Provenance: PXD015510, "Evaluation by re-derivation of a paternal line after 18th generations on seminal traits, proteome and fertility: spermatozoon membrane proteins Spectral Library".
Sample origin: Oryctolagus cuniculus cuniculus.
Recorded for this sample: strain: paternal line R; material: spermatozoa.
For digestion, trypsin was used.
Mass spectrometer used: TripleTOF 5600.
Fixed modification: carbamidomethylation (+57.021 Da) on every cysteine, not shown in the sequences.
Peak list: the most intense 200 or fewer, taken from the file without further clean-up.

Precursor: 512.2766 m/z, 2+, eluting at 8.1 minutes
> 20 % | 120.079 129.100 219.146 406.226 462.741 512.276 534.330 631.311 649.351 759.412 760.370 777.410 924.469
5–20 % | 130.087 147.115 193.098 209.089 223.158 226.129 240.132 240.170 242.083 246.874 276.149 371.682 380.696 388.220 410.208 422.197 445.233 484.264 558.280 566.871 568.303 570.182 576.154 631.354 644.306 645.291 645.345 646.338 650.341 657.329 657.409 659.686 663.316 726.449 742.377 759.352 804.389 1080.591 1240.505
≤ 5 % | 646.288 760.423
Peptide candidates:
  VFQDKGTTK (99%)
Modifications: none
Theoretical neutral mass: 1022.5397 Da
Precursor error: -1.0 ppm
Explained intensity: 64%
Bonds covered: 6 of 8
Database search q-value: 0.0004
Observed mass: 1022.539 Da
Order not shown by the fragments: G6-T8
Ion assignments: 147.12 (y1), 406.23 (y4), 534.33 (y5), 649.35 (y6), 777.41 (y7), 924.47 (y8), 462.74 (y8++), 130.09 (y1-NH3), 388.22 (y4-H2O), 759.41 (y7-H2O), 760.37 (y7-NH3), 380.70 (y7-NH3++), 657.33 (b6-H2O), 759.35 (b7-NH3), 219.15 (a2), 512.28 (parent++), 120.08 (imm. F)